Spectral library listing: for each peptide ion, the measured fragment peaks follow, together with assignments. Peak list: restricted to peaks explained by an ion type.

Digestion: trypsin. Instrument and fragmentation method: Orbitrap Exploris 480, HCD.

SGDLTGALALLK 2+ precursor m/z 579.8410
117.066 | 9 [a2]
129.102 | 27 [y1-H2O]
130.086 | 15 [y1-NH3]
145.061 | 26 [b2]
147.113 | 29 [y1]
212.103 | 6 [int TGA-H2O]
230.113 | 4 [int TGA]
242.150 | 7 [int GAL]
260.088 | 100 [b3]
260.197 | 22 [y2]
286.139 | 9 [int GDL]
298.212 | 4 [int LAL]
313.187 | 14 [int GALA]
343.197 | 5 [int LTGA]
345.177 | 9 [a4]
373.173 | 4 [b4]
373.281 | 12 [y3]
444.318 | 12 [y4]
456.210 | 4 [b5-H2O]
474.220 | 5 [b5]
527.319 | 16 [y11-H2O++]
557.401 | 9 [y5]
628.437 | 6 [y6]
685.460 | 57 [y7]
768.390 | 3 [b9-H2O]
786.508 | 60 [y8]
899.593 | 11 [y9]
1014.616 | 4 [y10]
Est. probability: 99%

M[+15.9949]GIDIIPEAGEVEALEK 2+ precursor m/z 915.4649
129.102 | 8 [y1-H2O]
130.086 | 2 [y1-NH3]
147.113 | 4 [y1]
185.129 | 2 [int AL]
199.181 | 3 [int II-CO]
201.087 | 3 [int EA]
201.124 | 6 [int ID-CO]
205.064 | 12 [b2]
215.139 | 5 [int LE-CO]
227.103 | 3 [int PE]
227.176 | 3 [int II]
229.119 | 7 [int ID]
243.134 | 2 [int LE]
254.150 | 4 [b3-CH4SO]
258.109 | 2 [int EAG]
258.145 | 2 [y2-H2O]
276.156 | 2 [y2]
286.140 | 4 [int GID]
290.154 | 9 [a3]
298.140 | 4 [int PEA]
318.148 | 29 [b3]
342.202 | 3 [int IDI]
369.177 | 8 [b4-CH4SO]
399.225 | 3 [int GIDI]
415.163 | 3 [b4-H2O]
433.175 | 44 [b4]
460.276 | 7 [y4]
482.262 | 11 [b5-CH4SO]
484.203 | 7 [int PEAGE]
518.265 | 19 [a5]
528.249 | 5 [b5-H2O]
546.259 | 31 [b5]
583.273 | 7 [int PEAGEV]
589.319 | 8 [y5]
595.345 | 9 [b6-CH4SO]
631.348 | 7 [a6]
641.332 | 2 [b6-H2O]
659.343 | 5 [b6]
688.388 | 6 [y6]
817.435 | 2 [y7]
874.452 | 6 [y8]
945.490 | 8 [y9]
1074.536 | 3 [y10]
1153.575 | 4 [y11-H2O]
1171.584 | 100 [y11]
1284.669 | 17 [y12]
1397.758 | 3 [y13]
1512.783 | 6 [y14]
Est. probability: 99%

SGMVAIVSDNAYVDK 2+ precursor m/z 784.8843
129.102 | 66 [y1-H2O]
130.086 | 22 [y1-NH3]
136.076 | 41 [imm(Y)]
143.118 | 14 [int VA-CO]
147.113 | 39 [y1]
157.133 | 13 [int AI-CO]
169.097 | 11 [int VS-H2O]
171.113 | 37 [int VA]
185.129 | 12 [int AI]
185.165 | 10 [int IV-CO]
187.108 | 9 [int VS]
213.160 | 9 [int IV]
244.129 | 7 [y2-H2O]
262.140 | 23 [y2]
276.102 | 84 [b3]
284.197 | 9 [int VAI]
301.114 | 6 [int DNA]
347.173 | 17 [a4]
349.150 | 7 [int NAY]
357.158 | 7 [b4-H2O]
361.209 | 18 [y3]
375.170 | 29 [b4]
388.146 | 20 [int SDNA]
418.212 | 17 [a5]
428.196 | 19 [b5-H2O]
446.207 | 64 [b5]
524.271 | 32 [y4]
559.292 | 17 [b6]
595.309 | 15 [y5]
709.351 | 22 [y6]
824.377 | 18 [y7]
911.410 | 76 [y8]
1010.478 | 100 [y9]
1123.563 | 56 [y10]
1194.600 | 63 [y11]
1293.676 | 8 [y12]
Est. probability: 99%

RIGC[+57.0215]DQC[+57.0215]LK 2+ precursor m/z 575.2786
112.087 | 5 [imm(R-NH3)]
129.102 | 59 [y1-H2O]
130.086 | 41 [y1-NH3]
133.043 | 47 [imm(C(cam))]
143.118 | 4 [int IG-CO]
147.113 | 69 [y1]
171.113 | 2 [int IG]
242.187 | 4 [y2-H2O]
244.093 | 6 [int DQ]
244.127 | 2 [b4++]
246.128 | 10 [int C[+57.0215]L-CO]
260.197 | 27 [y2]
270.193 | 8 [b2]
274.123 | 4 [int C[+57.0215]L]
301.640 | 11 [b5++]
327.214 | 6 [b3]
356.663 | 5 [b6-H2O++]
357.157 | 3 [b6-NH3++]
365.669 | 22 [b6++]
420.227 | 14 [y3]
437.172 | 3 [b7-NH3++]
445.684 | 16 [b7++]
459.249 | 2 [a4]
461.145 | 4 [int GC[+57.0215]DQ]
487.243 | 15 [b4]
530.279 | 17 [y4-H2O]
531.257 | 15 [y4-NH3]
548.286 | 16 [y4]
566.276 | 2 [precursor-H2O++]
566.766 | 29 [precursor-NH3++]
585.244 | 13 [b5-NH3]
602.271 | 100 [b5]
663.315 | 2 [y5]
702.333 | 7 [a6]
713.304 | 6 [b6-NH3]
730.329 | 75 [b6]
823.345 | 2 [y6]
862.365 | 37 [a7]
873.335 | 10 [b7-NH3]
880.363 | 8 [y7]
890.360 | 71 [b7]
975.449 | 64 [a8]
986.422 | 3 [b8-NH3]
993.449 | 6 [y8]
1003.444 | 33 [b8]
Est. probability: 99%

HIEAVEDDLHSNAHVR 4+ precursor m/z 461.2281
110.071 | 100 [imm(H)]
143.118 | 20 [int AV-CO]
171.113 | 5 [int AV]
175.119 | 23 [y1]
206.127 | 4 [y3++]
209.104 | 3 [int AH]
215.139 | 4 [int IE-CO]
223.156 | 26 [a2]
225.099 | 4 [int HS]
243.134 | 4 [int IE]
251.151 | 28 [b2]
274.145 | 6 [y7+++]
274.188 | 9 [y2]
311.839 | 3 [y8+++]
314.172 | 4 [int IEA]
323.147 | 5 [int NAH]
342.094 | 4 [int EDD-H2O]
342.183 | 4 [y6++]
360.104 | 4 [int EDD]
362.182 | 14 [b3-H2O]
380.193 | 15 [b3]
401.707 | 10 [y7-H2O++]
410.712 | 27 [y7++]
411.247 | 7 [y3]
423.236 | 4 [a4]
451.230 | 52 [b4]
467.255 | 6 [y8++]
482.284 | 6 [y4]
522.303 | 6 [a5]
524.767 | 6 [y9++]
550.299 | 16 [b5]
573.275 | 3 [y10-H2O++]
573.772 | 3 [y10-NH3++]
582.285 | 12 [y10++]
596.326 | 11 [y5]
637.797 | 16 [y11-H2O++]
646.802 | 11 [y11++]
666.330 | 4 [y6-NH3]
683.358 | 40 [y6]
820.417 | 20 [y7]
909.395 | 3 [b8]
Est. probability: 99%

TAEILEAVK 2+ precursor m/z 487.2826
129.102 | 39 [y1-H2O]
130.086 | 16 [y1-NH3]
145.097 | 100 [a2]
147.113 | 36 [y1]
155.081 | 8 [b2-H2O]
173.092 | 56 [b2]
228.170 | 6 [y2-H2O]
246.181 | 19 [y2]
302.135 | 14 [b3]
314.171 | 16 [int AEI]
317.218 | 23 [y3]
338.207 | 6 [int EIL-H2O]
356.217 | 8 [int EIL]
413.238 | 4 [int LEAV]
427.255 | 7 [int AEIL]
428.251 | 5 [y4-H2O]
446.262 | 18 [y4]
485.260 | 4 [int EILE]
559.346 | 28 [y5]
672.429 | 27 [y6]
783.464 | 6 [y7-H2O]
801.471 | 39 [y7]
872.508 | 9 [y8]
Est. probability: 99%